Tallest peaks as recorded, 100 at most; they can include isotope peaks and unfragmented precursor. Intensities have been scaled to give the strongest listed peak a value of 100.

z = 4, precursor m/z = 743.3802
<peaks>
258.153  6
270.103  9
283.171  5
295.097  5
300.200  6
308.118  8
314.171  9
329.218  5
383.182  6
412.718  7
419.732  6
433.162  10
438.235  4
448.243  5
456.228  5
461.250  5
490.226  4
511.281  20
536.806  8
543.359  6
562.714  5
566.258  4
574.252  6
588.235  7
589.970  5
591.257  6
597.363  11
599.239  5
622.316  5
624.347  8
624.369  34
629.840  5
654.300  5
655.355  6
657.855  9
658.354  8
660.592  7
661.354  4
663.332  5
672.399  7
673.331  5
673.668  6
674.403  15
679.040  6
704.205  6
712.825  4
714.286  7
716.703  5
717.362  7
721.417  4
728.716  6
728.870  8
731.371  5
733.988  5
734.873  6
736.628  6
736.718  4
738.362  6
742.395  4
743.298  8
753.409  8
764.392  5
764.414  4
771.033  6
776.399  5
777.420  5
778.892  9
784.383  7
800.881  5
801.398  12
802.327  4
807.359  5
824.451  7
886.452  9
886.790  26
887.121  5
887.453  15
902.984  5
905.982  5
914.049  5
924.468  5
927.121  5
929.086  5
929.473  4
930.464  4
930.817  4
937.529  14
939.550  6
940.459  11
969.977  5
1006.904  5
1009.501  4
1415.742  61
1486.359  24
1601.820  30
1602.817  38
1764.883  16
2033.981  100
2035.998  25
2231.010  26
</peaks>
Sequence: ALEPGKEVLPGDYWTGADAAEKEIIAAR
Estimated probability: 0.90
Modifications: none
Theoretical neutral mass: 2969.5135 Da
Precursor mass error: -7.3 ppm
Cleavages seen: 11 of 27
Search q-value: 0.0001
Fragment ions: b3 (314.171) | internal-PGKEV (511.281) | y5 (543.359) | internal-PGKEVL (624.369) | y13 2+ (657.855) | y13 2+ iso1 (658.354) | y6 (672.399) | b8 (824.451) | y25 3+ (886.452) | y25 3+ iso1 (886.790) | y25 3+ iso2 (887.121) | y26 3+ (929.473) | b9 (937.529) | y17 2+ (940.459) | y14 (1415.742) | y15 (1601.820) | y15 iso1 (1602.817) | y16 (1764.883) | y19 (2033.981)

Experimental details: Peptides were generated by digestion with trypsin.